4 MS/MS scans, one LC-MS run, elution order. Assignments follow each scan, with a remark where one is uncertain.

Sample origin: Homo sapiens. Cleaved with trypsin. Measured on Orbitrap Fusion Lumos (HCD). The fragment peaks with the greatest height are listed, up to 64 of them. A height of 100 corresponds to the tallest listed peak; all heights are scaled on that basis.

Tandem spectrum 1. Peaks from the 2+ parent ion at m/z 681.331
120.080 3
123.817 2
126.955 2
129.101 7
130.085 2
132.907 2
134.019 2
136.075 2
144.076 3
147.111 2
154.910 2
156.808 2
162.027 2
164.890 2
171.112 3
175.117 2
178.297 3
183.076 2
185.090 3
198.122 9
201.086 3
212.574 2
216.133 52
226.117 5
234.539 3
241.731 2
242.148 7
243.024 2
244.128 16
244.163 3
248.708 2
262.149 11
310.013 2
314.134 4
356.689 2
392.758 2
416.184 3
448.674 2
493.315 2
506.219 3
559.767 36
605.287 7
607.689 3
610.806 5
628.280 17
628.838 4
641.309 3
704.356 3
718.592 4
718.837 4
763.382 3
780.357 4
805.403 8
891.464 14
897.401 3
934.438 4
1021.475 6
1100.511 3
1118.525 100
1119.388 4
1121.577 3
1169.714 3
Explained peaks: no ion series assigned
Possible sequences: no reliable match

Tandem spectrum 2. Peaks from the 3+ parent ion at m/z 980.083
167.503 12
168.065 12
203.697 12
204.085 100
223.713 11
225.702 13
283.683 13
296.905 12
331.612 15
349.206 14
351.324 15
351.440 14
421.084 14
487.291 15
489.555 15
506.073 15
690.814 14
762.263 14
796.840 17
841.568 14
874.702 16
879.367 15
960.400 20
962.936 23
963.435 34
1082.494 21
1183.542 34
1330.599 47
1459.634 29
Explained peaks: no ion series assigned
Possible sequences: none found

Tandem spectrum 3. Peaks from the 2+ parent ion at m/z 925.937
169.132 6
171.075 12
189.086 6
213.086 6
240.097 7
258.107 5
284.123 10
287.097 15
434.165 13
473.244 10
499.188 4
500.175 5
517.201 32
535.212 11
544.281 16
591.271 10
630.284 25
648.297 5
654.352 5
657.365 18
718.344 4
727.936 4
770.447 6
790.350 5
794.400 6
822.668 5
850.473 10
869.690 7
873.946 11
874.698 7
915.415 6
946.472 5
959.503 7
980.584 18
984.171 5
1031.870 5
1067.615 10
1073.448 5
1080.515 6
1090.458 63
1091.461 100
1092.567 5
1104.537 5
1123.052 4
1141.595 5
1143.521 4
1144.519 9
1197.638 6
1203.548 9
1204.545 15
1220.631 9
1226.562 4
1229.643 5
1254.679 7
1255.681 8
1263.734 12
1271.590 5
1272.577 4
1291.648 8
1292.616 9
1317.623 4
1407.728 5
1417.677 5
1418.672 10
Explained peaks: no ion series assigned
Possible sequences: no confident match

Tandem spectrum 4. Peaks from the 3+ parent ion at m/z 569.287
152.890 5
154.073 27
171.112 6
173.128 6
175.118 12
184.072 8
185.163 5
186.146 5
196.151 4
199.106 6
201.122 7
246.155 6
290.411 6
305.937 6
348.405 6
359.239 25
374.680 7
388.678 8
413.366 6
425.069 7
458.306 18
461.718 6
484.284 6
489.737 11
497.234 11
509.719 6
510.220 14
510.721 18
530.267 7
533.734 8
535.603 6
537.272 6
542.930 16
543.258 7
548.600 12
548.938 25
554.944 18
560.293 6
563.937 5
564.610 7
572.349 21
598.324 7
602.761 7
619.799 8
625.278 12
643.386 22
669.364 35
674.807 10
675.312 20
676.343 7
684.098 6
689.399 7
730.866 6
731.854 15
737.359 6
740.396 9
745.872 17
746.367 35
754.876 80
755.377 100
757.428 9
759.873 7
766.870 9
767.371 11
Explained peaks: no ion series assigned
Possible sequences: no peptide assigned